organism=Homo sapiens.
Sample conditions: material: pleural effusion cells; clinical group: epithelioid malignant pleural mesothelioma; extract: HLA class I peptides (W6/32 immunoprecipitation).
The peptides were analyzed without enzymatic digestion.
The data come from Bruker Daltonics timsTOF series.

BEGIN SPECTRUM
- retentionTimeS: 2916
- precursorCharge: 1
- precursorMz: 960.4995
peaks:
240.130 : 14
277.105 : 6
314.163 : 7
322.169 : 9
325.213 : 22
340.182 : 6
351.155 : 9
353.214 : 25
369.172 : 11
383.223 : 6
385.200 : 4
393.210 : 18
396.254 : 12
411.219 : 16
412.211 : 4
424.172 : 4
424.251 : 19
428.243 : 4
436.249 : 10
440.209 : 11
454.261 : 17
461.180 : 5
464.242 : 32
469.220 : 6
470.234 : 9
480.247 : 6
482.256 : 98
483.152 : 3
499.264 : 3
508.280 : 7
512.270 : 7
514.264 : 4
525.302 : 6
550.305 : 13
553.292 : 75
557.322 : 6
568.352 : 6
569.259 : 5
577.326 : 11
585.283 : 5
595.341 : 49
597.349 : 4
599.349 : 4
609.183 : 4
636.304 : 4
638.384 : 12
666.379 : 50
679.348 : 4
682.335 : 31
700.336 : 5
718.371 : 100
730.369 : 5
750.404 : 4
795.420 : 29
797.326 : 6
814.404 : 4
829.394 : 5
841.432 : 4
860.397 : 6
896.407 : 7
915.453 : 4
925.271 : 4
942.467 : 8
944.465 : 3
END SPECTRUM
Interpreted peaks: 718.371 y7 | 340.182 b3 +ELP | 411.219 b4 +A | 482.256 b5 +A | 595.341 b6 +I | 666.379 b7 +A | 795.420 b8 +E | 393.210 b4-H2O | 464.242 b5-H2O | 577.326 b6-H2O | 383.223 a4 | 454.261 a5 | 638.384 a7 | 240.130 internal PAA | 314.163 internal IAE | 353.214 internal LPAA | 385.200 internal AIAE | 424.251 internal PAAIA | 553.292 internal PAAIAE
Interpretation: ELPAAIAEF
Certainty: confident, 99%
Runners-up: none
Mods: none
Calculated mass: 959.4964 Da
Intensity explained: 66%
Protein match: Solute carrier family 38 member 6 (SLC38A6, Q8IZM9)
Protein positions: 146-154
Taxon: Homo sapiens
Neutral mass: 959.492 Da
Stretches of unproven order: E1-L2